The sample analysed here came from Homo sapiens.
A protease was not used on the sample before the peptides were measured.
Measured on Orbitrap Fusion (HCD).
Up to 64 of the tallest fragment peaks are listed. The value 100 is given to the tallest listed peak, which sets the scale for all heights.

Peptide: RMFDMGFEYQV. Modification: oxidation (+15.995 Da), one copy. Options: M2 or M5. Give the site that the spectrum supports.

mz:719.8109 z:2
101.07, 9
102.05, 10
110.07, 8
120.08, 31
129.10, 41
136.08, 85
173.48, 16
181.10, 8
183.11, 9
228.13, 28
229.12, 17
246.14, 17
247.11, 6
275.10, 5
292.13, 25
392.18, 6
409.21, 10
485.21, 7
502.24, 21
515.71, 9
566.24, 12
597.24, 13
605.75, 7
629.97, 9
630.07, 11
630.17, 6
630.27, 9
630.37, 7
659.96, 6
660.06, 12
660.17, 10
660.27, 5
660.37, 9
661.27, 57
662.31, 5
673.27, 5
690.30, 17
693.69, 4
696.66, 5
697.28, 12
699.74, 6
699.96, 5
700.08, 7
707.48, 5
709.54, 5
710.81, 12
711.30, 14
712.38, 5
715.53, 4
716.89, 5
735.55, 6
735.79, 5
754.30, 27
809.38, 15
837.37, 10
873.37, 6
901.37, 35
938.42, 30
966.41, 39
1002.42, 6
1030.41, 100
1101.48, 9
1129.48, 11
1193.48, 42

The modified site is M2, giving RM[Oxidation]FDMGFEYQV. The ion evidence from b4 at 566.24 and y7 at 873.37 matches a modified M2 and not a modification on M5.

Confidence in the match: very likely
Fragment matches:
mz,ion
246.14,y2
409.21,y3
873.37,y7
566.24,b4
697.28,b5
754.30,b6
901.37,b7
1030.41,b8
515.71,b8^2+
1193.48,b9
597.24,b9^2+
661.27,b10^2+
228.13,y2-H2O
229.12,y2-NH3
392.18,y3-NH3
502.24,b4-CH4SO
690.30,b6-CH4SO
837.37,b7-CH4SO
966.41,b8-CH4SO
1129.48,b9-CH4SO
1002.42,a8
710.81,precursor-H2O^2+
711.30,precursor-NH3^2+
292.13,int. YQ
101.07,imm Q
102.05,imm E
120.08,imm F
136.08,imm Y